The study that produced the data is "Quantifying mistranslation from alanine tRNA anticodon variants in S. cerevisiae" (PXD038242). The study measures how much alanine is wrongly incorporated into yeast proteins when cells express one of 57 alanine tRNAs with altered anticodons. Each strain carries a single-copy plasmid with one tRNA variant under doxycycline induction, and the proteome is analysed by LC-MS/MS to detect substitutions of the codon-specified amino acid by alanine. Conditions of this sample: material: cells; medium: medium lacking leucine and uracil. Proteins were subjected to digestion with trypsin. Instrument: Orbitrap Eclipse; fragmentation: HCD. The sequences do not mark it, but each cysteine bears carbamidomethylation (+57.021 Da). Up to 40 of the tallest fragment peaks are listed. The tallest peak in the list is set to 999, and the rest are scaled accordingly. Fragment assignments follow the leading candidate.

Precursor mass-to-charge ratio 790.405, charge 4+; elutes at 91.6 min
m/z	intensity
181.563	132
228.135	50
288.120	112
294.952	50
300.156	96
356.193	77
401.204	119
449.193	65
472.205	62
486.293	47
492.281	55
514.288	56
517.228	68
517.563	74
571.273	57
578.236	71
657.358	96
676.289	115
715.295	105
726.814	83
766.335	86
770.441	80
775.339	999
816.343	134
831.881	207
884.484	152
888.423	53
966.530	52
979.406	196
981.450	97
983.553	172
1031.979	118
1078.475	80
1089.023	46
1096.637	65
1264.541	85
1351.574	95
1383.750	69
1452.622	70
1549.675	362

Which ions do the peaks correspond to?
{"y3 +NCR": 449.193, "y4 +E": 578.236, "y5 +H": 715.295, "y6 +T": 816.343, "y7 +Y": 979.406, "y8 +V": 1078.475, "y10 +GE": 1264.541, "y11 +S": 1351.574, "y11++": 676.289, "y12 +T": 1452.622, "y12++": 726.814, "y13 +P": 1549.675, "y13++": 775.339, "y13+++": 517.228, "y14++ +L": 831.881, "y15++ +L": 888.423, "y17++ +GE": 981.450, "y18++ +T": 1031.979, "b4": 356.193, "b7 +STL": 657.358, "b8 +I": 770.441, "b9 +N": 884.484, "b10 +V": 983.553, "b10++": 492.281, "b11 +L": 1096.637, "b14 +TGE": 1383.750, "y13-H2O++": 766.335, "b10-NH3": 966.530, "internal GK[+42.0106]": 228.135, "internal TGE": 288.120, "internal GEL": 300.156, "internal LTGE": 401.204, "internal PTSGE": 472.205, "internal PTSGEV": 571.273, "y13+++ isotope": 517.563}

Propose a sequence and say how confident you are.
GAGK[+42.0106]STLINVLTGELLPTSGEVYTHENCR
Estimated confidence: good
Alternative assignments: [+42.0106]-GAGKSTLINVLTGELLPTSGEVYTHENCR [speculative]

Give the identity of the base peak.
That peak, m/z 775.339, is y13++: the last 13 residues (PTSGEVYTHENCR), charge 2+.

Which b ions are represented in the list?
b4, b7, b8, b9, b10, b11 and b14.

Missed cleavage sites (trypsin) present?
None.